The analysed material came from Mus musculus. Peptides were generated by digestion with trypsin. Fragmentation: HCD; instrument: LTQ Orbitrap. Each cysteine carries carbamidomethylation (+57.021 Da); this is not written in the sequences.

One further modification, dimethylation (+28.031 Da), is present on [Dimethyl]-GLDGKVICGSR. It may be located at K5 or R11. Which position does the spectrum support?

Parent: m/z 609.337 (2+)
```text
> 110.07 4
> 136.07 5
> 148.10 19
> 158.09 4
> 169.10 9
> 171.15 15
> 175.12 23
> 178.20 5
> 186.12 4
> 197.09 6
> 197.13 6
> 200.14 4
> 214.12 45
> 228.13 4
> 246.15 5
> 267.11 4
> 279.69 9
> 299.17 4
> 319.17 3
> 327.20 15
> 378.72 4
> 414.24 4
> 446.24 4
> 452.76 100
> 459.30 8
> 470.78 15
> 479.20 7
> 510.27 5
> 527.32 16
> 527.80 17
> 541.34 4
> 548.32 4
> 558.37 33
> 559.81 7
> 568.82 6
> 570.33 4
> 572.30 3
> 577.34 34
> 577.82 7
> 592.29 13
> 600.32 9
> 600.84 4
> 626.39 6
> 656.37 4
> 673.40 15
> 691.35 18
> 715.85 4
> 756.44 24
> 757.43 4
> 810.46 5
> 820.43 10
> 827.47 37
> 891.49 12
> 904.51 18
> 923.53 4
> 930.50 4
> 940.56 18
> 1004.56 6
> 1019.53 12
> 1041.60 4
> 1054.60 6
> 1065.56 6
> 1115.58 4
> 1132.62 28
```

The modification is located at K5, i.e. [Dimethyl]-GLDGK[Dimethyl]VICGSR. Agreement with y1 at 175.12, b5 at 527.32 and y6 at 691.35 is found for K5 but not for R11.

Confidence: strong
Ion assignments: [(175.12, "y1"), (319.17, "y3"), (479.20, "y4"), (592.29, "y5"), (691.35, "y6"), (904.51, "y8"), (452.76, "y8++"), (1019.53, "y9"), (510.27, "y9++"), (1132.62, "y10"), (527.32, "b5"), (626.39, "b6"), (158.09, "y1-NH3"), (1115.58, "y10-NH3"), (171.15, "a2"), (600.32, "parent-H2O++")]